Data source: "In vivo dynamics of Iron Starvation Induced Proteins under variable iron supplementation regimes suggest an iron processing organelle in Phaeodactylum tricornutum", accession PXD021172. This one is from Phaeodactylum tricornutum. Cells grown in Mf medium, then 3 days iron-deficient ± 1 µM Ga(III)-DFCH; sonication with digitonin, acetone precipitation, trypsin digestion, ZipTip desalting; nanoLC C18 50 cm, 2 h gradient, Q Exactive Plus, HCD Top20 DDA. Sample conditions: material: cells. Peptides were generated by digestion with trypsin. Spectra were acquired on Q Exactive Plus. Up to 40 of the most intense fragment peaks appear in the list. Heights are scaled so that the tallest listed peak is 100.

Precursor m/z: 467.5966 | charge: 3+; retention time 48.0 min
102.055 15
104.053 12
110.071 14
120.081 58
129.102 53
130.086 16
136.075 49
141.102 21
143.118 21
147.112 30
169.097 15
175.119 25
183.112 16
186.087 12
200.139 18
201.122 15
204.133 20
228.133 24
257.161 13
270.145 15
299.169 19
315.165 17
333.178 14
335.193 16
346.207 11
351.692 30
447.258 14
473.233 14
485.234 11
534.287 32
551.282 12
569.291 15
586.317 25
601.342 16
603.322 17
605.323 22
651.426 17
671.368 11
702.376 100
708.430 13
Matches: {"SSLANLIPASTGAAK": "99%"}
Molecular formula: C60H105N17O21
Matched intensity: 50%
Bond coverage: 8 of 14
Protein match: Glyceraldehyde-3-phosphate dehydrogenase (GapC2, Q9M7R3)
Location: 201-215
Order taken from the database: S1-N5, G12-A14
Interpreted peaks:
  129.102 y1-H2O
  130.086 y1-NH3
  147.112 y1
  200.139 y2-H2O
  201.122 y2-NH3
  270.145 b3-H2O
  299.169 internal LAN
  346.207 y4
  351.692 y8^2+
  447.258 y5
  473.233 b5
  485.234 internal PASTGA
  534.287 y6
  569.291 b6-NH3
  586.317 b6
  605.323 y7
  702.376 y8